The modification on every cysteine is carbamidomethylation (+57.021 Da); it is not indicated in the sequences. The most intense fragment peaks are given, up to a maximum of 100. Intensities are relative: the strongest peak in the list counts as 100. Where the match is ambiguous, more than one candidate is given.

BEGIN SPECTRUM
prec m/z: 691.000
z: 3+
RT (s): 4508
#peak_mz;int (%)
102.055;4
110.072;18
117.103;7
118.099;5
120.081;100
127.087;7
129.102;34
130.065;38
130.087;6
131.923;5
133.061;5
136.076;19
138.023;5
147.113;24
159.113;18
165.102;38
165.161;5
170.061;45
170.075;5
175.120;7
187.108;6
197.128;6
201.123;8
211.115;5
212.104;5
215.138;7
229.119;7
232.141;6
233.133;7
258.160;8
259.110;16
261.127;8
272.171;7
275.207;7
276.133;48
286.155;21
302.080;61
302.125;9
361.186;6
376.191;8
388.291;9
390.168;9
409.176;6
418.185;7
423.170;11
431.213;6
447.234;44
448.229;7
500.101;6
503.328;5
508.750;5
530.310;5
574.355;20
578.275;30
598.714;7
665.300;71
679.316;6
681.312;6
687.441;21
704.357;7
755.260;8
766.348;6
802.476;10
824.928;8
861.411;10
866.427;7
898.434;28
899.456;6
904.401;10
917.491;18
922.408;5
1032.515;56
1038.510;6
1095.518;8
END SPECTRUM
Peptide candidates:
  FQM[Oxidation]LETSSVDDDLADLKK (confidence 0.99)
PTMs: oxidation on M3
Assigned peaks: 120.08 is immonium F, 665.30 is b5, 1032.52 is y9, 276.13 is b2, 129.10 is y1-H2O, 898.43 is y16(2+), 147.11 is y1, 687.44 is y6, 574.36 is y5, 159.11 is SV-CO internal, 917.49 is y8, 259.11 is b2-NH3, 423.17 is b3, 802.48 is y7, 390.17 is M[Oxidation]LE internal, 388.29 is y3, 201.12 is DL-CO internal, 824.93 is y15(2+), 261.13 is M[Oxidation]L internal, 275.21 is y2, 233.13 is M[Oxidation]L-CO internal, 229.12 is DL internal, 766.35 is b6, 130.09 is y1-NH3, 431.21 is LETS internal, 187.11 is SV internal, 922.41 is b8-H2O, 503.33 is y4, 102.06 is immonium E

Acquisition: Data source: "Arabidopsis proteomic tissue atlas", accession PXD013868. The biological source of the sample is Arabidopsis thaliana. Experimental condition: strain: Columbia-0; genotype: wild type. The protease used was trypsin. The instrument in this experiment was Q Exactive HF; ions were fragmented by HCD.